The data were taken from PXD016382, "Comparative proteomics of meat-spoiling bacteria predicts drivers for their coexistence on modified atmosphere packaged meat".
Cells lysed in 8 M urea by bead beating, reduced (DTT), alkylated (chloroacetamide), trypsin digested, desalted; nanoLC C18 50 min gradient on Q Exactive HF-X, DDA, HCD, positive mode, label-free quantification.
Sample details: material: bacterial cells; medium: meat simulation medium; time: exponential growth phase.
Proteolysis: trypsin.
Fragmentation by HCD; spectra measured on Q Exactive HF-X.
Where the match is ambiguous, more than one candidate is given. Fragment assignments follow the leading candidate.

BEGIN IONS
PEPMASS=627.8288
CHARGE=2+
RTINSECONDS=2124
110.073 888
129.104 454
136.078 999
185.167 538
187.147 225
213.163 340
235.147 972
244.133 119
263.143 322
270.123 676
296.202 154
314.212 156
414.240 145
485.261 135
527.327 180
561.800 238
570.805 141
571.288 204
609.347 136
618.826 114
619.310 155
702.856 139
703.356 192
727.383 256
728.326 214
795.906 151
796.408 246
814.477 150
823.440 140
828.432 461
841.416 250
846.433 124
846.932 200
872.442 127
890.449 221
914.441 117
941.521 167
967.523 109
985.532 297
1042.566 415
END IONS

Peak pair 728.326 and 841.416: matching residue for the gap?
A difference of 113.090 is observed; it matches leucine or isoleucine (L/I), residue mass 113.084.

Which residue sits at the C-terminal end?
Asparagine, i.e. N.

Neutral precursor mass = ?
That works out to 1253.643 Da: (m/z − 1.00728) × 2.

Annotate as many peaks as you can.
mz,ion
110.073,Imm-H
270.123,y2
414.240,b4
485.261,y8^2
527.327,b5
561.800,b10^2
571.288,y10^2
618.826,precursor-H2O^2
619.310,precursor-NH3^2
728.326,y6
841.416,y7
872.442,b8
967.523,b9-H2O
985.532,b9

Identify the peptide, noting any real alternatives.
  LGDKLEDTIHN | 99%
Probable second peptide in the scan: IVTLTGTDAHVK (2+), giving b2 213.163, b3 314.212, y7 727.383, y8 828.432, y9 941.521, y10 1042.566